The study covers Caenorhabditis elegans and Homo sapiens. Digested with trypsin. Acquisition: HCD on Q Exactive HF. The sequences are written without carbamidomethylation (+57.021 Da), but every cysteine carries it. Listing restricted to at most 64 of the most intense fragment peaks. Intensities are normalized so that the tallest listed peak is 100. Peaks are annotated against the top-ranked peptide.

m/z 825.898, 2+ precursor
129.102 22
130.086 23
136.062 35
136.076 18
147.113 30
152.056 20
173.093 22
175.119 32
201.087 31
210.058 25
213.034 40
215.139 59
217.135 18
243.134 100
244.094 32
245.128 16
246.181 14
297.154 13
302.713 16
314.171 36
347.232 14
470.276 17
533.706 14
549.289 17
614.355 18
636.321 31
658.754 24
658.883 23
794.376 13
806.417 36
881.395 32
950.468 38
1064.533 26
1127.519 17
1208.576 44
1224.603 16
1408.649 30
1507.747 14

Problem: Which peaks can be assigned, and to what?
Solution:
m/z 129.102: y1-H2O
m/z 130.086: y1-NH3
m/z 147.113: y1
m/z 173.093: int. EA-CO
m/z 201.087: int. EA
m/z 215.139: a2
m/z 243.134: b2
m/z 246.181: y2
m/z 314.171: b3
m/z 347.232: y3
m/z 549.289: y5
m/z 636.321: y6
m/z 1208.576: y13
m/z 1408.649: y15

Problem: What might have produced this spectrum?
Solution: IEAEGSNGSGLSSDTVK
How sure: 99%

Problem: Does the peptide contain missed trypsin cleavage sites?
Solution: None were missed.

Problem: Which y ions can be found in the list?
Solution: y1, y2, y3, y5, y6, y13 and y15.

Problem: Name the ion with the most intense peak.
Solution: The identity of the m/z 243.134 peak is b2: the first 2 residues (IE), charge 1+.